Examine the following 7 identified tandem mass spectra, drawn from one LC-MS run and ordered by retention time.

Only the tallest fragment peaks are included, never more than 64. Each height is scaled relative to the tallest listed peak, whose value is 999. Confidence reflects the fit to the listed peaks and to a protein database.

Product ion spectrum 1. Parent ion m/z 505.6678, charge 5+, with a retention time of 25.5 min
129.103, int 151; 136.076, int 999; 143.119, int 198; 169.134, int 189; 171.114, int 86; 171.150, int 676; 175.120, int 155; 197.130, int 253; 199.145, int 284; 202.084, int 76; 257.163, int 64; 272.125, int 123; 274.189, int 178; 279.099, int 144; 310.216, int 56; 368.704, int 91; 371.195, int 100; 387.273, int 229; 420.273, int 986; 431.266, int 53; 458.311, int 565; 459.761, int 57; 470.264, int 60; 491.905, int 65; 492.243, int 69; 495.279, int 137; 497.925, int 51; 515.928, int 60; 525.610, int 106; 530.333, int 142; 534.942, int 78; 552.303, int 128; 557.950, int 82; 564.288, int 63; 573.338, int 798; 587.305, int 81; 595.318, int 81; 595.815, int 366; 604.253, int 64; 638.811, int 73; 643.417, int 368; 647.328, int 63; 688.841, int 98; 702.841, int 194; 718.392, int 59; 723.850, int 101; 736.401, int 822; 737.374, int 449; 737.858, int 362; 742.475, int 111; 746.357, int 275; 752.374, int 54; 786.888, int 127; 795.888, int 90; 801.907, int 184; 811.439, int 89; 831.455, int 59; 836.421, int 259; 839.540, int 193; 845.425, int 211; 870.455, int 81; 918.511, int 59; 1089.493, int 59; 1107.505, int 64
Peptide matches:
1) VVGDVIGKYHPHGDQSVYDALVR, 0.99
Mods: none
Formula: C113H174N32O34
Fragment annotation:
129.103, int 151 none; 136.076, int 999 imm Y; 143.119, int 198 none; 169.134, int 189 none; 171.114, int 86 none; 171.150, int 676 a2; 175.120, int 155 y1; 197.130, int 253 none; 199.145, int 284 b2; 202.084, int 76 none; 257.163, int 64 y2-NH3; 272.125, int 123 int. VGD; 274.189, int 178 y2; 279.099, int 144 int. YD; 310.216, int 56 none; 368.704, int 91 y6++; 371.195, int 100 b4; 387.273, int 229 y3; 420.273, int 986 none; 431.266, int 53 none; 458.311, int 565 y4; 459.761, int 57 none; 470.264, int 60 b5; 491.905, int 65 none; 492.243, int 69 none; 495.279, int 137 none; 497.925, int 51 none; 515.928, int 60 none; 525.610, int 106 none; 530.333, int 142 none; 534.942, int 78 b15+++; 552.303, int 128 none; 557.950, int 82 none; 564.288, int 63 none; 573.338, int 798 y5; 587.305, int 81 none; 595.318, int 81 none; 595.815, int 366 none; 604.253, int 64 none; 638.811, int 73 none; 643.417, int 368 none; 647.328, int 63 none; 688.841, int 98 none; 702.841, int 194 none; 718.392, int 59 y6-H2O; 723.850, int 101 none; 736.401, int 822 y6; 737.374, int 449 none; 737.858, int 362 none; 742.475, int 111 none; 746.357, int 275 none; 752.374, int 54 none; 786.888, int 127 none; 795.888, int 90 none; 801.907, int 184 b15++; 811.439, int 89 none; 831.455, int 59 none; 836.421, int 259 b16-H2O++; 839.540, int 193 none; 845.425, int 211 b16++; 870.455, int 81 none; 918.511, int 59 none; 1089.493, int 59 none; 1107.505, int 64 none
Apparently also in the isolation window: GLPVIVAVNK, 2+, precursor 505.33. Ions: 171.114: b2, 431.266: y4, 530.333: y5, 643.417: y6, 839.540: y8

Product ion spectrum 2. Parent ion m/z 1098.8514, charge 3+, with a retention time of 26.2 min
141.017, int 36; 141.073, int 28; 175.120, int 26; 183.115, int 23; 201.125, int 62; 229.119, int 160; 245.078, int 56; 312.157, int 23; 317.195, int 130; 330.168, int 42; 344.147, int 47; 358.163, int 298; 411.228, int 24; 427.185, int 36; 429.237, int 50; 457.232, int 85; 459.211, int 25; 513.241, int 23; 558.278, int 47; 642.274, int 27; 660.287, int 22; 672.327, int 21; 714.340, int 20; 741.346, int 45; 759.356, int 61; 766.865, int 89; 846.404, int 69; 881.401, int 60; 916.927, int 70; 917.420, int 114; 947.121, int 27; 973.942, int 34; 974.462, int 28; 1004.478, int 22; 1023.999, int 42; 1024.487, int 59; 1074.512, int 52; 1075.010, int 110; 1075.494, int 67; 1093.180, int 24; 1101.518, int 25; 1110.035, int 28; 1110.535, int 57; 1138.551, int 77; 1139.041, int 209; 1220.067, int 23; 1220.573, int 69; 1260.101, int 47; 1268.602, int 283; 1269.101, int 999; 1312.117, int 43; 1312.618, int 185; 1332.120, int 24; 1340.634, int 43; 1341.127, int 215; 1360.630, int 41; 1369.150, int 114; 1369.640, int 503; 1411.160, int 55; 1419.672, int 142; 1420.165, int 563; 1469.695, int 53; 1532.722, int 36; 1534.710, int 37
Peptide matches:
1) LDEVTGGSPYGATTIAGGDGSRMPSENELDAAR, 0.99
Mods: none
Formula: C135H216N40O54S
Fragment annotation:
141.017, int 36 none; 141.073, int 28 none; 175.120, int 26 y1; 183.115, int 23 none; 201.125, int 62 a2; 229.119, int 160 b2; 245.078, int 56 none; 312.157, int 23 none; 317.195, int 130 y3; 330.168, int 42 a3; 344.147, int 47 int. DEV; 358.163, int 298 b3; 411.228, int 24 none; 427.185, int 36 none; 429.237, int 50 a4; 457.232, int 85 b4; 459.211, int 25 y8++; 513.241, int 23 none; 558.278, int 47 b5; 642.274, int 27 none; 660.287, int 22 none; 672.327, int 21 b7; 714.340, int 20 none; 741.346, int 45 b8-H2O; 759.356, int 61 b8; 766.865, int 89 y14++; 846.404, int 69 none; 881.401, int 60 y17++; 916.927, int 70 y18++; 917.420, int 114 y8; 947.121, int 27 none; 973.942, int 34 none; 974.462, int 28 none; 1004.478, int 22 y9; 1023.999, int 42 y20++; 1024.487, int 59 none; 1074.512, int 52 y21++; 1075.010, int 110 y21++ M+1; 1075.494, int 67 none; 1093.180, int 24 prec-NH3+++; 1101.518, int 25 y10; 1110.035, int 28 y22++; 1110.535, int 57 y22++ M+1; 1138.551, int 77 y23++; 1139.041, int 209 none; 1220.067, int 23 y24++; 1220.573, int 69 none; 1260.101, int 47 y25-NH3++; 1268.602, int 283 y25++; 1269.101, int 999 none; 1312.117, int 43 y26++; 1312.618, int 185 none; 1332.120, int 24 y27-NH3++; 1340.634, int 43 y27++; 1341.127, int 215 none; 1360.630, int 41 y28-NH3++; 1369.150, int 114 y28++; 1369.640, int 503 none; 1411.160, int 55 y29-NH3++; 1419.672, int 142 y29++; 1420.165, int 563 none; 1469.695, int 53 none; 1532.722, int 36 y14; 1534.710, int 37 none

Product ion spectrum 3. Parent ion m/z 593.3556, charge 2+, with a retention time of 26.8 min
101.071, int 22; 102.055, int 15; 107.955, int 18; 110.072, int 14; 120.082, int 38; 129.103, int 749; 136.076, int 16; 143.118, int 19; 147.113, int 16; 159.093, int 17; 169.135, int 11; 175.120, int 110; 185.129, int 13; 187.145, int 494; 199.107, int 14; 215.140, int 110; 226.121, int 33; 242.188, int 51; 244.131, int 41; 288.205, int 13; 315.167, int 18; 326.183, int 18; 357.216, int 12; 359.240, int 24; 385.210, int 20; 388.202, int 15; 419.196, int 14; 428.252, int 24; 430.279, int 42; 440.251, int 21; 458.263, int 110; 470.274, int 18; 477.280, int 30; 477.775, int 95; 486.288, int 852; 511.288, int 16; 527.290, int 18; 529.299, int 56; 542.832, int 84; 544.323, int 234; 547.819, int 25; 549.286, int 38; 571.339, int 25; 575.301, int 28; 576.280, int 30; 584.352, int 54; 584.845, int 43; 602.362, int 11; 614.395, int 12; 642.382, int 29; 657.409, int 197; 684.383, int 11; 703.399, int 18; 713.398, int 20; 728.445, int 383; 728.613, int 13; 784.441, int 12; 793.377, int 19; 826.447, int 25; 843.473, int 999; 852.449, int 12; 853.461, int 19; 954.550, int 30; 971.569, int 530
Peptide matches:
1) TLKDAINAALR, 0.99
Mods: none
Formula: C51H92N16O16
Fragment annotation:
101.071, int 22 none; 102.055, int 15 none; 107.955, int 18 none; 110.072, int 14 none; 120.082, int 38 none; 129.103, int 749 none; 136.076, int 16 none; 143.118, int 19 none; 147.113, int 16 none; 159.093, int 17 none; 169.135, int 11 none; 175.120, int 110 y1; 185.129, int 13 int. AI; 187.145, int 494 a2; 199.107, int 14 none; 215.140, int 110 b2; 226.121, int 33 none; 242.188, int 51 int. LK; 244.131, int 41 int. KD; 288.205, int 13 y2; 315.167, int 18 int. KDA; 326.183, int 18 none; 357.216, int 12 int. LKD; 359.240, int 24 y3; 385.210, int 20 none; 388.202, int 15 none; 419.196, int 14 none; 428.252, int 24 int. LKDA; 430.279, int 42 y4; 440.251, int 21 b4-H2O; 458.263, int 110 b4; 470.274, int 18 none; 477.280, int 30 y9-H2O++; 477.775, int 95 y9-NH3++; 486.288, int 852 y9++; 511.288, int 16 b5-H2O; 527.290, int 18 none; 529.299, int 56 b5; 542.832, int 84 y10++; 544.323, int 234 y5; 547.819, int 25 none; 549.286, int 38 none; 571.339, int 25 none; 575.301, int 28 none; 576.280, int 30 none; 584.352, int 54 prec-H2O++; 584.845, int 43 prec-NH3++; 602.362, int 11 none; 614.395, int 12 a6; 642.382, int 29 b6; 657.409, int 197 y6; 684.383, int 11 none; 703.399, int 18 none; 713.398, int 20 none; 728.445, int 383 y7; 728.613, int 13 none; 784.441, int 12 none; 793.377, int 19 none; 826.447, int 25 y8-NH3; 843.473, int 999 y8; 852.449, int 12 none; 853.461, int 19 none; 954.550, int 30 y9-NH3; 971.569, int 530 y9

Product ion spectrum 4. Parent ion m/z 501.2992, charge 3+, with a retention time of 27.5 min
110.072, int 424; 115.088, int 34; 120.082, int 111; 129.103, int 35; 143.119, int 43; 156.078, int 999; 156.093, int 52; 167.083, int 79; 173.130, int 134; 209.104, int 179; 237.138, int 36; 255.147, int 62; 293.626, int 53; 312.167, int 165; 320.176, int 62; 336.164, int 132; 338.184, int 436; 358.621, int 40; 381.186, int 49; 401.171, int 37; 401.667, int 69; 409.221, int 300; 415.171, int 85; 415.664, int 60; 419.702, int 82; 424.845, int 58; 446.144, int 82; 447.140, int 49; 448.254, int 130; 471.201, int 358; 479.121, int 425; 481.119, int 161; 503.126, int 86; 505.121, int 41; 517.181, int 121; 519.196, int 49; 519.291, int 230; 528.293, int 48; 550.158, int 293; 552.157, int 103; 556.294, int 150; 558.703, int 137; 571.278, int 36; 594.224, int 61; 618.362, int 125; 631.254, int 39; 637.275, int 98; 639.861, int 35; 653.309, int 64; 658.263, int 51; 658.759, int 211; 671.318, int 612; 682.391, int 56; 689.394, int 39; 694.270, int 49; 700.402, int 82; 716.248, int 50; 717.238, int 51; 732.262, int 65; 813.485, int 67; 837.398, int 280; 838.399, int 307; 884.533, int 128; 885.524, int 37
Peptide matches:
1) TRELISLAVAATTR, 0.90
Mods: none
Formula: C64H116N20O21
Fragment annotation:
110.072, int 424 none; 115.088, int 34 none; 120.082, int 111 none; 129.103, int 35 none; 143.119, int 43 none; 156.078, int 999 none; 156.093, int 52 none; 167.083, int 79 none; 173.130, int 134 none; 209.104, int 179 none; 237.138, int 36 none; 255.147, int 62 none; 293.626, int 53 none; 312.167, int 165 none; 320.176, int 62 none; 336.164, int 132 none; 338.184, int 436 none; 358.621, int 40 none; 381.186, int 49 none; 401.171, int 37 none; 401.667, int 69 none; 409.221, int 300 none; 415.171, int 85 none; 415.664, int 60 none; 419.702, int 82 none; 424.845, int 58 none; 446.144, int 82 none; 447.140, int 49 none; 448.254, int 130 y4; 471.201, int 358 none; 479.121, int 425 none; 481.119, int 161 none; 503.126, int 86 none; 505.121, int 41 none; 517.181, int 121 none; 519.196, int 49 none; 519.291, int 230 y5; 528.293, int 48 none; 550.158, int 293 none; 552.157, int 103 none; 556.294, int 150 none; 558.703, int 137 none; 571.278, int 36 none; 594.224, int 61 none; 618.362, int 125 y6; 631.254, int 39 none; 637.275, int 98 none; 639.861, int 35 none; 653.309, int 64 none; 658.263, int 51 none; 658.759, int 211 none; 671.318, int 612 none; 682.391, int 56 b6-H2O; 689.394, int 39 y7; 694.270, int 49 none; 700.402, int 82 b6; 716.248, int 50 none; 717.238, int 51 none; 732.262, int 65 none; 813.485, int 67 b7; 837.398, int 280 none; 838.399, int 307 none; 884.533, int 128 b8; 885.524, int 37 none

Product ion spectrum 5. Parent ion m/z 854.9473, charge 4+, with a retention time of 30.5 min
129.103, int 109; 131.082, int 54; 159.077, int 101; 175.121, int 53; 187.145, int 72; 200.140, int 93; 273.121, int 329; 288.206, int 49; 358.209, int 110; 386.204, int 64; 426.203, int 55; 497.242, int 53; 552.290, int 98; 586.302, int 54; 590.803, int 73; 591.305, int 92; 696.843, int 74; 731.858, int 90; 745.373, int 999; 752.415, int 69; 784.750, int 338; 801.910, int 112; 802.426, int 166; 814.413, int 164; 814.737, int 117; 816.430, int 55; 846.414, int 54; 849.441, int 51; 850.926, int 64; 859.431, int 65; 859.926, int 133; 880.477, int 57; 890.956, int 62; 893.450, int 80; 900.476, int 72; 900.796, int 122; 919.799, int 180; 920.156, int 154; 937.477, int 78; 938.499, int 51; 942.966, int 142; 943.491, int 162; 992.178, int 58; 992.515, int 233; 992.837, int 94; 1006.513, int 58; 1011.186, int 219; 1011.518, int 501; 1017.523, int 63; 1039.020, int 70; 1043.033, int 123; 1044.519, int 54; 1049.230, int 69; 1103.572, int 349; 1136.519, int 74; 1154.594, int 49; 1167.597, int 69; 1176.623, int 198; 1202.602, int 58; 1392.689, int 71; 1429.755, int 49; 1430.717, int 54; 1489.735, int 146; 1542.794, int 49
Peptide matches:
1) SANIGFAGPGVIKETTGVDIPPDYHQAHNALAR, 0.90
Mods: none
Formula: C151H234N44O47
Fragment annotation:
129.103, int 109 none; 131.082, int 54 a2; 159.077, int 101 b2; 175.121, int 53 y1; 187.145, int 72 none; 200.140, int 93 none; 273.121, int 329 b3; 288.206, int 49 none; 358.209, int 110 a4; 386.204, int 64 b4; 426.203, int 55 b5-NH3; 497.242, int 53 y13+++; 552.290, int 98 none; 586.302, int 54 none; 590.803, int 73 y10++; 591.305, int 92 y10++ M+1; 696.843, int 74 y12++; 731.858, int 90 none; 745.373, int 999 y13++; 752.415, int 69 y7; 784.750, int 338 none; 801.910, int 112 y14++; 802.426, int 166 none; 814.413, int 164 none; 814.737, int 117 none; 816.430, int 55 none; 846.414, int 54 b25+++; 849.441, int 51 none; 850.926, int 64 y15-NH3++; 859.431, int 65 y15++; 859.926, int 133 y15++ M+1; 880.477, int 57 y8; 890.956, int 62 none; 893.450, int 80 none; 900.476, int 72 y25+++; 900.796, int 122 none; 919.799, int 180 none; 920.156, int 154 none; 937.477, int 78 y17++; 938.499, int 51 none; 942.966, int 142 none; 943.491, int 162 none; 992.178, int 58 y28+++; 992.515, int 233 none; 992.837, int 94 none; 1006.513, int 58 none; 1011.186, int 219 y29+++; 1011.518, int 501 y29+++ M+1; 1017.523, int 63 y9; 1039.020, int 70 none; 1043.033, int 123 none; 1044.519, int 54 none; 1049.230, int 69 none; 1103.572, int 349 none; 1136.519, int 74 none; 1154.594, int 49 none; 1167.597, int 69 none; 1176.623, int 198 none; 1202.602, int 58 none; 1392.689, int 71 y12; 1429.755, int 49 none; 1430.717, int 54 none; 1489.735, int 146 y13; 1542.794, int 49 none

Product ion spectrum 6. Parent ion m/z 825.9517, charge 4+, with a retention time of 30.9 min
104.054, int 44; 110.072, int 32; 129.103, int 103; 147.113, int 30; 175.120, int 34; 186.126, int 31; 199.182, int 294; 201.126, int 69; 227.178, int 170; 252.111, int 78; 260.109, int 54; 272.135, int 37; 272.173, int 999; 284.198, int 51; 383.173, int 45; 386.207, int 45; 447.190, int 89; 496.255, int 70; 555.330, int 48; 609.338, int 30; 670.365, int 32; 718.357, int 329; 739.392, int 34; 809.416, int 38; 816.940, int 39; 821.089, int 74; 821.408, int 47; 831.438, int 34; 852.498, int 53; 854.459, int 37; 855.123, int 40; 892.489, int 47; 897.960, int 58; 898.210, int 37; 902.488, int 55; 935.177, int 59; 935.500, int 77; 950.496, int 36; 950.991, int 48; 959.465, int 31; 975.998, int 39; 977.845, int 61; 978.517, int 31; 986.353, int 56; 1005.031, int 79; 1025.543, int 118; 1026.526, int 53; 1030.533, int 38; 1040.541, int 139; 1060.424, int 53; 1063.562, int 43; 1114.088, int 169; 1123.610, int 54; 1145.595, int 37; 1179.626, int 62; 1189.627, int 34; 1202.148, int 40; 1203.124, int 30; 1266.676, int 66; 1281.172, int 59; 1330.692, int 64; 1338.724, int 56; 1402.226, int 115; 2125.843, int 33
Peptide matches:
1) ILGSGAGALGQMYGLSRVPTVKNQAIPAYDPR, 0.90
Mods: none
Formula: C146H238N42O43S
Fragment annotation:
104.054, int 44 imm M; 110.072, int 32 none; 129.103, int 103 none; 147.113, int 30 none; 175.120, int 34 y1; 186.126, int 31 none; 199.182, int 294 a2; 201.126, int 69 int. LS; 227.178, int 170 b2; 252.111, int 78 none; 260.109, int 54 int. QM; 272.135, int 37 none; 272.173, int 999 y2; 284.198, int 51 b3; 383.173, int 45 none; 386.207, int 45 none; 447.190, int 89 int. PAYD; 496.255, int 70 none; 555.330, int 48 none; 609.338, int 30 b8-H2O; 670.365, int 32 none; 718.357, int 329 y6; 739.392, int 34 none; 809.416, int 38 none; 816.940, int 39 b17++; 821.089, int 74 none; 821.408, int 47 none; 831.438, int 34 y7; 852.498, int 53 none; 854.459, int 37 y23+++; 855.123, int 40 none; 892.489, int 47 none; 897.960, int 58 none; 898.210, int 37 none; 902.488, int 55 y8; 935.177, int 59 none; 935.500, int 77 none; 950.496, int 36 none; 950.991, int 48 none; 959.465, int 31 none; 975.998, int 39 none; 977.845, int 61 none; 978.517, int 31 none; 986.353, int 56 none; 1005.031, int 79 none; 1025.543, int 118 y30+++; 1026.526, int 53 none; 1030.533, int 38 y9; 1040.541, int 139 none; 1060.424, int 53 none; 1063.562, int 43 none; 1114.088, int 169 y20-H2O++; 1123.610, int 54 none; 1145.595, int 37 none; 1179.626, int 62 y21-H2O++; 1189.627, int 34 none; 1202.148, int 40 none; 1203.124, int 30 none; 1266.676, int 66 none; 1281.172, int 59 y23++; 1330.692, int 64 none; 1338.724, int 56 none; 1402.226, int 115 none; 2125.843, int 33 none

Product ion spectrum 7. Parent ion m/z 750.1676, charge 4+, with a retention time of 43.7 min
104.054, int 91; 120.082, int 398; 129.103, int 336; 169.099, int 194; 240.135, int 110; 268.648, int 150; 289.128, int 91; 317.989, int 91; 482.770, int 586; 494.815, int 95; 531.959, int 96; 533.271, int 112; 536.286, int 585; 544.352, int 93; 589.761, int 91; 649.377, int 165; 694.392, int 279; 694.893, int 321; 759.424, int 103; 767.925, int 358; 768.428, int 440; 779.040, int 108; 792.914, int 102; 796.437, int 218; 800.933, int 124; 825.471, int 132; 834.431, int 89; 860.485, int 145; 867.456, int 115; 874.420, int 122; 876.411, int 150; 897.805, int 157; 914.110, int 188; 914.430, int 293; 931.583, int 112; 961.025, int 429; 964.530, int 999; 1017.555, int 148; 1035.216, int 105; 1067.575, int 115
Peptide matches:
1) KHSPLVLGVGVGENFLASDIPAFLPYTR, 0.90
Mods: none
Formula: C140H217N35O38
Fragment annotation:
104.054, int 91 none; 120.082, int 398 imm F; 129.103, int 336 none; 169.099, int 194 int. PA; 240.135, int 110 none; 268.648, int 150 y4++; 289.128, int 91 none; 317.989, int 91 none; 482.770, int 586 y8++; 494.815, int 95 none; 531.959, int 96 none; 533.271, int 112 none; 536.286, int 585 y4; 544.352, int 93 none; 589.761, int 91 none; 649.377, int 165 y5; 694.392, int 279 b14++; 694.893, int 321 b14++ M+1; 759.424, int 103 b15-NH3++; 767.925, int 358 b15++; 768.428, int 440 b15++ M+1; 779.040, int 108 none; 792.914, int 102 none; 796.437, int 218 y6; 800.933, int 124 none; 825.471, int 132 none; 834.431, int 89 none; 860.485, int 145 none; 867.456, int 115 y7; 874.420, int 122 none; 876.411, int 150 none; 897.805, int 157 none; 914.110, int 188 none; 914.430, int 293 none; 931.583, int 112 b9; 961.025, int 429 b19++; 964.530, int 999 y8; 1017.555, int 148 b20++; 1035.216, int 105 none; 1067.575, int 115 none

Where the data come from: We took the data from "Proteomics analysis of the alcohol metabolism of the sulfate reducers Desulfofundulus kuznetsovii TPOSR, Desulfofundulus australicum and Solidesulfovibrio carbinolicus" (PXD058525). Recorded for this sample: material: cells; genotype: wild type; treatment: electron donor: ethanol; dose: 20 mM; medium: sulfate basal medium with cobalt and vitamin B12; time: mid-exponential phase. Protein cleavage by trypsin. Mass spectrometer: Orbitrap Exploris 480. Fragmentation method: HCD.